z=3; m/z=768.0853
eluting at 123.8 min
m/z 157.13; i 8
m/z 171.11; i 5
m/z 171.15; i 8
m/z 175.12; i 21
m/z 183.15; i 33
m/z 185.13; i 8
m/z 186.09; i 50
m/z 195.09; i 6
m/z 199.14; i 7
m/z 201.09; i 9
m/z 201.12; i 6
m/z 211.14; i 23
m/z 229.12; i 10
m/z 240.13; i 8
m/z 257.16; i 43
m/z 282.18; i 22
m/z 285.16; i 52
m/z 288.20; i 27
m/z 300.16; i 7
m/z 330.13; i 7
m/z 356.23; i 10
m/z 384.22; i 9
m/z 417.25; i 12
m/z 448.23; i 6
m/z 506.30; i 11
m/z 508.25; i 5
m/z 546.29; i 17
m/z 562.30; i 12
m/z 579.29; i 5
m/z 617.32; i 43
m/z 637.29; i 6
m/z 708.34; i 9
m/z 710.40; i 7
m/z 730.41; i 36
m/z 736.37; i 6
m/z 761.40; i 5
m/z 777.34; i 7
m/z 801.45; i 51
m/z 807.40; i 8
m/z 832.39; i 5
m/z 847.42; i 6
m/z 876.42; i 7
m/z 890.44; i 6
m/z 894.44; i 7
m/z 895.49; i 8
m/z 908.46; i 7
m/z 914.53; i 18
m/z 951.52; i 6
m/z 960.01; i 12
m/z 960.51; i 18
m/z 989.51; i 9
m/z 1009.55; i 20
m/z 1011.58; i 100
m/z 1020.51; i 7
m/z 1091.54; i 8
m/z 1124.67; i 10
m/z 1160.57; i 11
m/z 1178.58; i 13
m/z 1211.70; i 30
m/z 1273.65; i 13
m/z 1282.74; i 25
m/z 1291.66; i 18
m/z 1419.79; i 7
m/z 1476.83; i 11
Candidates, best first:
1. GGAVVEAELGHASLPLAIAEELR (99%)
Error: +0.5 ppm | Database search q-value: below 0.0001 | Source protein: Glucokinase, putative (SPO0864, Q5LV38) | Position in protein: 147-169 | Taxon: Ruegeria pomeroyi
Peak annotations:
m/z 157.13; i 8; id int. LA-CO
m/z 171.11; i 5; id int. AV
m/z 171.15; i 8; id int. VV-CO
m/z 175.12; i 21; id y1
m/z 183.15; i 33; id int. LP-CO
m/z 185.13; i 8; id int. LA
m/z 186.09; i 50; id b3
m/z 195.09; i 6; id int. GH
m/z 199.14; i 7; id int. VV
m/z 201.09; i 9; id int. EA
m/z 201.12; i 6; id int. SL
m/z 211.14; i 23; id int. LP
m/z 229.12; i 10; id int. VE
m/z 240.13; i 8; id ?
m/z 257.16; i 43; id a4
m/z 282.18; i 22; id int. PLA
m/z 285.16; i 52; id b4
m/z 288.20; i 27; id y2
m/z 300.16; i 7; id int. VEA
m/z 330.13; i 7; id int. EAE
m/z 356.23; i 10; id a5
m/z 384.22; i 9; id b5
m/z 417.25; i 12; id y3
m/z 448.23; i 6; id ?
m/z 506.30; i 11; id y9 2+
m/z 508.25; i 5; id ?
m/z 546.29; i 17; id y4
m/z 562.30; i 12; id ?
m/z 579.29; i 5; id ?
m/z 617.32; i 43; id y5
m/z 637.29; i 6; id ?
m/z 708.34; i 9; id ?
m/z 710.40; i 7; id y13 2+
m/z 730.41; i 36; id y6
m/z 736.37; i 6; id ?
m/z 761.40; i 5; id ?
m/z 777.34; i 7; id ?
m/z 801.45; i 51; id y7
m/z 807.40; i 8; id ?
m/z 832.39; i 5; id ?
m/z 847.42; i 6; id ?
m/z 876.42; i 7; id ?
m/z 890.44; i 6; id ?
m/z 894.44; i 7; id ?
m/z 895.49; i 8; id y17 2+
m/z 908.46; i 7; id ?
m/z 914.53; i 18; id y8
m/z 951.52; i 6; id ?
m/z 960.01; i 12; id y18 2+
m/z 960.51; i 18; id y18 2+ isotope
m/z 989.51; i 9; id ?
m/z 1009.55; i 20; id y19 2+
m/z 1011.58; i 100; id y9
m/z 1020.51; i 7; id b11
m/z 1091.54; i 8; id b12
m/z 1124.67; i 10; id y10
m/z 1160.57; i 11; id b13-H2O
m/z 1178.58; i 13; id b13
m/z 1211.70; i 30; id y11
m/z 1273.65; i 13; id b14-H2O
m/z 1282.74; i 25; id y12
m/z 1291.66; i 18; id b14
m/z 1419.79; i 7; id y13
m/z 1476.83; i 11; id y14

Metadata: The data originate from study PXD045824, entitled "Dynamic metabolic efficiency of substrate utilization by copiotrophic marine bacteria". The study's record names Alteromonas macleodii and Ruegeria pomeroyi DSS-3. Sample details: strain: DSS-3; material: cells; medium: glucose + acetate. Cleaved with trypsin. The measurements were made on Orbitrap Fusion.